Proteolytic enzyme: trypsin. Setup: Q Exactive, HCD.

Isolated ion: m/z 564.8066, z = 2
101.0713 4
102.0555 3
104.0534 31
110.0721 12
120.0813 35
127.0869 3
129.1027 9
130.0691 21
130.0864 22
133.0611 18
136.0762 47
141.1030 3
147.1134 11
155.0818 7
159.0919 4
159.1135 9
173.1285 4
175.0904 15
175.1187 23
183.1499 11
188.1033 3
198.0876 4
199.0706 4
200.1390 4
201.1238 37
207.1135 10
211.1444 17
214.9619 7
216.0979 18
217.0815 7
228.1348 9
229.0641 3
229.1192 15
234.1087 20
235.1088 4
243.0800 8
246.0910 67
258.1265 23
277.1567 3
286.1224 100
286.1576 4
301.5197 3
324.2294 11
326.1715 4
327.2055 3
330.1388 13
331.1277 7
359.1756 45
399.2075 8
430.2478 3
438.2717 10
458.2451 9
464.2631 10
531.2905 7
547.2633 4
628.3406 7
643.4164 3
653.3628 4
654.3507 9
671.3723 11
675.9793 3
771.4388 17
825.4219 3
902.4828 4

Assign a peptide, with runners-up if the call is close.
MNIVPIINTN (confidence 0.99)

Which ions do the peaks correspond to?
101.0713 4 none
102.0555 3 none
104.0534 31 imm(M)
110.0721 12 none
120.0813 35 none
127.0869 3 none
129.1027 9 none
130.0691 21 none
130.0864 22 none
133.0611 18 y(1)
136.0762 47 none
141.1030 3 none
147.1134 11 none
155.0818 7 none
159.0919 4 none
159.1135 9 none
173.1285 4 none
175.0904 15 none
175.1187 23 none
183.1499 11 none
188.1033 3 none
198.0876 4 none
199.0706 4 none
200.1390 4 none
201.1238 37 none
207.1135 10 none
211.1444 17 none
214.9619 7 none
216.0979 18 y(2)-H2O
217.0815 7 y(2)-NH3
228.1348 9 none
229.0641 3 b(2)-NH3
229.1192 15 none
234.1087 20 y(2)
235.1088 4 none
243.0800 8 none
246.0910 67 b(2)
258.1265 23 none
277.1567 3 none
286.1224 100 none
286.1576 4 none
301.5197 3 none
324.2294 11 PII internal
326.1715 4 none
327.2055 3 NIV internal
330.1388 13 y(3)-H2O
331.1277 7 y(3)-NH3
359.1756 45 b(3)
399.2075 8 none
430.2478 3 a(4)
438.2717 10 PIIN internal
458.2451 9 b(4)
464.2631 10 none
531.2905 7 none
547.2633 4 none
628.3406 7 none
643.4164 3 none
653.3628 4 y(6)-H2O
654.3507 9 y(6)-NH3
671.3723 11 y(6)
675.9793 3 none
771.4388 17 none
825.4219 3 none
902.4828 4 none

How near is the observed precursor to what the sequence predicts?
Theoretical m/z = 564.8077, thus error = -2.0 ppm.

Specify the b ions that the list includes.
b2, b3 and b4.

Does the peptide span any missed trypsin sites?
Missed cleavages: none.

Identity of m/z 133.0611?
For m/z 133.0611, the assignment is y(1): the last residue (N), charge 1+.